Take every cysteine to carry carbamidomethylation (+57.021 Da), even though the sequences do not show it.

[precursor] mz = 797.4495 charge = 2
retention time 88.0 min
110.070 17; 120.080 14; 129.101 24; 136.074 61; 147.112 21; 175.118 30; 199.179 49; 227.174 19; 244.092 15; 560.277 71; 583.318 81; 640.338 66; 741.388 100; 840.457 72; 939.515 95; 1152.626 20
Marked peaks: 147.112 y1, 583.318 y6, 640.338 y7, 741.388 y8, 840.457 y9, 939.515 y10, 1152.626 y12, 227.174 b2, 129.101 y1-18, 199.179 a2
Candidate: LLSGANVVVTGPPNAGK, 99%
Modifications: none
Molecular formula: C70H120N20O22
Calculated monoisotopic mass: 1592.8886 Da
Precursor error: -2.6 ppm
Explained intensity: 72%
From protein: 5-taurinomethyluridine-[tRNA] synthase subunit GTPB3, mitochondrial (Gtpbp3, Q923K4)
Measured neutral mass: 1592.884 Da

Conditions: Species: Mus musculus. Protein cleavage by trypsin. Instrument and fragmentation method: Q Exactive, HCD.